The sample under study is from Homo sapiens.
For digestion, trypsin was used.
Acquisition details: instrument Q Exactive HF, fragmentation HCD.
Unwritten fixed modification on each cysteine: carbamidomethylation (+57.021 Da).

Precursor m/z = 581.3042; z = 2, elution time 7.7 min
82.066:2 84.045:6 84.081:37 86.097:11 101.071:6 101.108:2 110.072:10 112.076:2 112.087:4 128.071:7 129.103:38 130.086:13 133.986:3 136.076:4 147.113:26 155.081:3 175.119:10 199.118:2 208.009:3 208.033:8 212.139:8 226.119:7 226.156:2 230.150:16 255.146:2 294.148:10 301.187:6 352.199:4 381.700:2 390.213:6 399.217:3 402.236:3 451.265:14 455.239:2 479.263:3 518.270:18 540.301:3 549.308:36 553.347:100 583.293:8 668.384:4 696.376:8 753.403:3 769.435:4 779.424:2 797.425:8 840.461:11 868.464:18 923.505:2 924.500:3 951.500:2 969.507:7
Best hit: (+42.01)-RQQQLTAM(+15.99)K 0.80
Matched peaks:
84.045  Imm-Q-NH3
84.081  Imm-K-NH3
86.097  Imm-L/I
101.071  Imm-Q
101.108  Imm-K
112.087  Imm-R-NH3
129.103  y1-H2O
130.086  y1-NH3
147.113  y1
199.118  b1
230.150  y2-CH4SO
294.148  y2
301.187  y3-CH4SO
390.213  b6-H2O^2
399.217  b6^2
402.236  y4-CH4SO
455.239  b3
549.308  precursor-CH4SO^2
583.293  b4
668.384  a5
696.376  b5
769.435  a6
779.424  b6-H2O
797.425  b6
840.461  a7
868.464  b7
951.500  b8-CH4SO